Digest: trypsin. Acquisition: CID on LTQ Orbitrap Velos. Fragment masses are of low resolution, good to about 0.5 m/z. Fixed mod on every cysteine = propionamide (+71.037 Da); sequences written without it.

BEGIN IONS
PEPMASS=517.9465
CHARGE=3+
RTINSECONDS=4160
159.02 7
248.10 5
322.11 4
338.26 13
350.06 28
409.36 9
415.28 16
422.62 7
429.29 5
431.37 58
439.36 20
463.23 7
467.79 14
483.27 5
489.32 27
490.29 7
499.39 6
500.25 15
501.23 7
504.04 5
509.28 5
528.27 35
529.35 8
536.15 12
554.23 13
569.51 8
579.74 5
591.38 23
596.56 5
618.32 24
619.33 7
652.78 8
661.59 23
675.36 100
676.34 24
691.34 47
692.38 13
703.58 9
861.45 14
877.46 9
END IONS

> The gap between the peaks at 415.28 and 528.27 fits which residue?
Subtraction gives 112.99, which matches the residue mass of leucine or isoleucine (L/I) (113.08).

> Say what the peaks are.
248.10 y2
489.32 y5
618.32 y6
675.36 y7
338.26 y7²⁺
861.45 y8
431.37 y8²⁺
569.51 y10²⁺
661.59 y12²⁺
415.28 b4
528.27 b5
691.34 b6
877.46 b7
439.36 b7²⁺
467.79 b8²⁺
596.56 b11²⁺
703.58 b13²⁺
159.02 immonium W
490.29 y5 iso1
529.35 b5 iso1
619.33 y6 iso1
676.34 y7 iso1
692.38 b6 iso1

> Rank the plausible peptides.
{"VMALIYWGEGAITK": "confident, 99%"}

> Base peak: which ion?
At m/z 675.36: y7, corresponding to the last 7 residues (GEGAITK), charge 1+.

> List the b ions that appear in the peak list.
b4, b5, b6, b7, b8, b11 and b13.

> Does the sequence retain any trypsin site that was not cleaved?
There are none.

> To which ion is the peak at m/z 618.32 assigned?
Assignment for m/z 618.32: y6, i.e. the last 6 residues (EGAITK), charge 1+.